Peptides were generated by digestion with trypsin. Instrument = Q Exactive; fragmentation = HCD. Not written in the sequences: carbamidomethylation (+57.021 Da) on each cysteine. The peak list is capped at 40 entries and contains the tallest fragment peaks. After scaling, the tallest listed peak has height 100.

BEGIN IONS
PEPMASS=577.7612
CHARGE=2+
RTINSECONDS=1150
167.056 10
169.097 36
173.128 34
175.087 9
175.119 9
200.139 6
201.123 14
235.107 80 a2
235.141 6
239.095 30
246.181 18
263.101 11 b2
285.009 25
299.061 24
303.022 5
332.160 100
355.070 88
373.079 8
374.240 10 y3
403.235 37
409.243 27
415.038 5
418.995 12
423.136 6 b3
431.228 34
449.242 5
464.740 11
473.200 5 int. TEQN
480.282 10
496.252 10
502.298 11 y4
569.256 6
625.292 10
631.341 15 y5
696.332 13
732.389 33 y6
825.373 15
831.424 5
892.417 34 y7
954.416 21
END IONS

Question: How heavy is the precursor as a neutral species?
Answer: That works out to 1153.508 Da: (m/z − 1.00728) × 2.

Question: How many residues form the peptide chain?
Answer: Number of residues: 9.

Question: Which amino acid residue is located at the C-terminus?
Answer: Lysine, i.e. K.

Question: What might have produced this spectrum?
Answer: {"DFCTEQNIK": 0.99}

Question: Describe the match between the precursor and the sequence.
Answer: Theory gives m/z 577.7610; the error is then +0.4 ppm.

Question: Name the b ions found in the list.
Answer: b2 and b3.

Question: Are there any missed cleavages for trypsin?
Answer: The peptide contains none.

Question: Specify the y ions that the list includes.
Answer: y3, y4, y5, y6 and y7.